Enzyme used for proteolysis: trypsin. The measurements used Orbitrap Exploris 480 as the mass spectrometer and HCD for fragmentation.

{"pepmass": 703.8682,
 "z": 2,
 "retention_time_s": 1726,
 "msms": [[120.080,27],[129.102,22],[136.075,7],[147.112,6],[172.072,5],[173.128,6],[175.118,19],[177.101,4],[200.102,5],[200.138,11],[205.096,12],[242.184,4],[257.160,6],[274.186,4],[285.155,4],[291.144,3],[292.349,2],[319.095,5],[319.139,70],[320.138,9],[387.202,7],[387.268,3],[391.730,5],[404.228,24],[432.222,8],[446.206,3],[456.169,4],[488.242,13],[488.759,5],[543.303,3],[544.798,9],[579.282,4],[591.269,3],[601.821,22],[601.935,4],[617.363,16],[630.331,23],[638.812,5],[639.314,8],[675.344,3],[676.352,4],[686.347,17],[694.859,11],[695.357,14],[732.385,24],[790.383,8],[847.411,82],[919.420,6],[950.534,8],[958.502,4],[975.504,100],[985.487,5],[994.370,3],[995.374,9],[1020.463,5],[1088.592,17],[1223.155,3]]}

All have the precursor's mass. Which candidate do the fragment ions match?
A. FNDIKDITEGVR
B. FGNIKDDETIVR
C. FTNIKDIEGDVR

Answer: B
Matching the b and y ions to the spectrum gives 3 for A, 17 for B and 3 for C.

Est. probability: 99%
Matched peaks:
- 120.080: imm. F
- 172.072: internal GN
- 175.118: y(1)
- 177.101: a(2)
- 205.096: b(2)
- 242.184: internal IK
- 257.160: y(2)-NH3
- 274.186: y(2)
- 285.155: internal GNI
- 291.144: a(3)
- 319.139: b(3)
- 387.268: y(3)
- 404.228: a(4)
- 432.222: b(4)
- 544.798: y(9) 2+
- 601.821: y(10) 2+
- 617.363: y(5)
- 630.331: y(11) 2+
- 675.344: b(6)
- 694.859: precursor-H2O 2+
- 695.357: precursor-NH3 2+
- 732.385: y(6)
- 847.411: y(7)
- 919.420: b(8)
- 975.504: y(8)
- 1020.463: b(9)
- 1088.592: y(9)